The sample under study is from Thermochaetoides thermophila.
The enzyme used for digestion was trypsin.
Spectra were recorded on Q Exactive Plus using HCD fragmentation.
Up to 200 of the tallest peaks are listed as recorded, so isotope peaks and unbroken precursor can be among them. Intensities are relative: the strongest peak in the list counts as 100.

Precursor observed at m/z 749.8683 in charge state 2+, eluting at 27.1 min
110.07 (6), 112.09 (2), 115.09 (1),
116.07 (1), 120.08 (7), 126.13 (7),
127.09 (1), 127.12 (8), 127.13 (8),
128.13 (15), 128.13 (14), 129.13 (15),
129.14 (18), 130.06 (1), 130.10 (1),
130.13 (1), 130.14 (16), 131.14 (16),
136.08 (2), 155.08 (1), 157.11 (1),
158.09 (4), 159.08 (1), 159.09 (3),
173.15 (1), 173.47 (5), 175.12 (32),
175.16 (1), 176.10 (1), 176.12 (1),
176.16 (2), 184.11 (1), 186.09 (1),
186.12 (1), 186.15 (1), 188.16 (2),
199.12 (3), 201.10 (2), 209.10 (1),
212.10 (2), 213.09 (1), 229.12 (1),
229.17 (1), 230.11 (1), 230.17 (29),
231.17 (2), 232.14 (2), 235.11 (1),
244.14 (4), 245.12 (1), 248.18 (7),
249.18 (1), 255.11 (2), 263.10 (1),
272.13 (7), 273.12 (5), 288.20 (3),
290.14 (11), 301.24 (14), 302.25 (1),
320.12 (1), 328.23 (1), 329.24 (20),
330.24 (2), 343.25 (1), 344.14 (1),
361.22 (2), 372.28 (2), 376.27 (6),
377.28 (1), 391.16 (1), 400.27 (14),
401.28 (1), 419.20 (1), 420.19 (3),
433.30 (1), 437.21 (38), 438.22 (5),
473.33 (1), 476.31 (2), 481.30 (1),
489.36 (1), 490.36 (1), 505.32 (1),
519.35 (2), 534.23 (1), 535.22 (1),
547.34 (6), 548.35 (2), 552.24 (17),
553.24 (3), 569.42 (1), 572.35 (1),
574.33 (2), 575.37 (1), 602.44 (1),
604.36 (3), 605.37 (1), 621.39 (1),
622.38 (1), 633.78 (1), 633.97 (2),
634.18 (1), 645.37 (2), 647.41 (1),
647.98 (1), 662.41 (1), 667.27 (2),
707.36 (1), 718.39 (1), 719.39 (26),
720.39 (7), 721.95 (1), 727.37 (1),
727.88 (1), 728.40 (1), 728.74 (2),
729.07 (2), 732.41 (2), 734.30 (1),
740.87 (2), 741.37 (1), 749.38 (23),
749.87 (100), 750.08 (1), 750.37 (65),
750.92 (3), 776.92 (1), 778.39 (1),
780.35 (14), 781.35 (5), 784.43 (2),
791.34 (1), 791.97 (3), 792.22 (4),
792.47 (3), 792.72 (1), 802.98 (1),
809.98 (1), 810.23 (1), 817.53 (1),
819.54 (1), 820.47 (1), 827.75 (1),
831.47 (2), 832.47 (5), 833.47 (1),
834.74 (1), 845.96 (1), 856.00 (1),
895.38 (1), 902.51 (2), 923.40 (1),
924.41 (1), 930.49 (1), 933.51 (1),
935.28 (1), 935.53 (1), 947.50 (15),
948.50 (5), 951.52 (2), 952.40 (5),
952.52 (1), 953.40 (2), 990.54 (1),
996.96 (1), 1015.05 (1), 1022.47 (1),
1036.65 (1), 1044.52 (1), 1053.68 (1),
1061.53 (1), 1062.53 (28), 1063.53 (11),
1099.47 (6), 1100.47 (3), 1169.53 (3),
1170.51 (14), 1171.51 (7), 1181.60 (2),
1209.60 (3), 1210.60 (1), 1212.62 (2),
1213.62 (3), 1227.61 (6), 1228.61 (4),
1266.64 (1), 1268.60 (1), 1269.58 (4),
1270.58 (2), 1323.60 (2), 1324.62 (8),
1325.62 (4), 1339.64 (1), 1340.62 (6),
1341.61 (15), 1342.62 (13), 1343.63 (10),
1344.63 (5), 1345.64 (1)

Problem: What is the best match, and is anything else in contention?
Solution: {"[+229.1629]-VAFGDIDDFN[+0.9840]R": "99%"}

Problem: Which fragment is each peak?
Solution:
prec++: 749.87
prec++ iso1: 750.37
y3: 437.21
y1: 175.12
tag ion: 230.17
b8: 1062.53
b5: 719.39
b1: 329.24
tag reporter: 129.14
y4: 552.24
tag reporter: 131.14
tag reporter: 130.14
tag reporter: 128.13
tag reporter: 129.13
b7: 947.50
tag reporter: 128.13
y10: 1170.51
a1: 301.24
y6: 780.35
b2: 400.27
b8 iso1: 1063.53
y2: 290.14
tag reporter: 127.13
b10: 1324.62
tag reporter: 127.12
b5 iso1: 720.39
tag reporter: 126.13
y2-H2O: 272.13
y10 iso1: 1171.51
imm(F): 120.08
b3: 547.34
y9: 1099.47
b7 iso1: 948.50
y8: 952.40
y2-NH3: 273.12
b6: 832.47
y3 iso1: 438.22
y6 iso1: 781.35
y1-NH3: 158.09
b10 iso1: 1325.62
b4: 604.36
b9: 1209.60
y4 iso1: 553.24
y3-NH3: 420.19
y9 iso1: 1100.47
tag ion iso1: 231.17
prec-H2O++: 740.87
imm(R-NH3): 112.09
y8 iso1: 953.40
a9: 1181.60
a3: 519.35
b1 iso1: 330.24
a2: 372.28
y5: 667.27
b3 iso1: 548.35
b9 iso1: 1210.60
b2 iso1: 401.28
prec-H2O++ iso1: 741.37
y7: 895.38
internal-DI: 229.12
tag reporter: 130.13
b6 iso1: 833.47
y3-H2O: 419.20
internal-DF: 263.10
b8-H2O: 1044.52
internal-FGD: 320.12
y1 iso1: 176.12
internal-AFGD: 391.16
internal-DID: 344.14
y4-NH3: 535.22
y1-H2O: 157.11
y4-H2O: 534.23
a1 iso1: 302.25
b4 iso1: 605.37
internal-DF-CO: 235.11

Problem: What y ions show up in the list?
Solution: y1, y2, y3, y4, y5, y6, y7, y8, y9 and y10.

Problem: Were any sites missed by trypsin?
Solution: It has none.

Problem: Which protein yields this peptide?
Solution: Glucanase (CTHT_0031000, G0S477, Chaetomium thermophilum), residues 358 to 368.

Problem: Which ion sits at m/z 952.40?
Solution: At m/z 952.40 the ion is y8, which denotes the last 8 residues (GDIDDFNR), charge 1+.